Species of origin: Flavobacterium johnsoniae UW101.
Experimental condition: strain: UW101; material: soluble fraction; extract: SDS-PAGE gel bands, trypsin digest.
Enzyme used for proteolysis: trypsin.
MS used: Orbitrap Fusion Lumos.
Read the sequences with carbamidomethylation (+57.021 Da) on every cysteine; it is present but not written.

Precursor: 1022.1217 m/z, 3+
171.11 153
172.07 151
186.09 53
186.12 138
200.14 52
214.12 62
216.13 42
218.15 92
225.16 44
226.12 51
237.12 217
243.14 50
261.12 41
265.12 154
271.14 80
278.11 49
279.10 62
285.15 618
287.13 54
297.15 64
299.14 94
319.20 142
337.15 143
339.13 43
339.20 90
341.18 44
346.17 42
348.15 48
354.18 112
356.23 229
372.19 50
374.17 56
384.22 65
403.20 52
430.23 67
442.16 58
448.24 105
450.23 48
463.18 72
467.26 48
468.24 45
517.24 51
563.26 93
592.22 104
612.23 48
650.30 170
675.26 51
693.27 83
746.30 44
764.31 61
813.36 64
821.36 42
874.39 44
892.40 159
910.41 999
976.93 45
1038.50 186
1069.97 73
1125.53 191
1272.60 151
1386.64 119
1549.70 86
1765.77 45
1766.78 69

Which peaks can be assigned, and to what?
171.11 = b2; 172.07 = internal-GN; 186.09 = internal-GQ; 186.12 = internal-NV-28; 200.14 = y2-18; 214.12 = internal-NV; 216.13 = internal-SK; 218.15 = y2; 237.12 = internal-TY-28; 261.12 = internal-PY; 265.12 = internal-TY; 271.14 = internal-GNV; 278.11 = internal-YN; 279.10 = internal-YD; 285.15 = b3; 287.13 = internal-TGQ; 319.20 = y3; 348.15 = internal-PYS; 356.23 = a4; 372.19 = internal-GNVT; 374.17 = internal-STGQ; 384.22 = b4; 430.23 = y4-18; 442.16 = internal-YYD; 448.24 = y4; 463.18 = internal-PYSD; 467.26 = b5-18; 468.24 = b5-17; 563.26 = y5; 592.22 = internal-PYSDE; 650.30 = y6; 693.27 = internal-PYSDET; 813.36 = y7; 874.39 = y15-18^2; 892.40 = y8-18; 910.41 = y8; 1038.50 = y9; 1069.97 = y19^2; 1125.53 = y10; 1272.60 = y11; 1386.64 = y12; 1549.70 = y13; 1765.77 = y15; 1766.78 = y15 isotope

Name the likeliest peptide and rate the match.
IGNVTYYDSTGQSEYNFSKPYSDETAK (99%)

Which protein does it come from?
ATP-dependent zinc metalloprotease FtsH (ftsH, A5FGN4), residues 551 to 577.

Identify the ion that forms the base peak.
The peak at m/z 910.41 belongs to y8, i.e. the last 8 residues (PYSDETAK), charge 1+.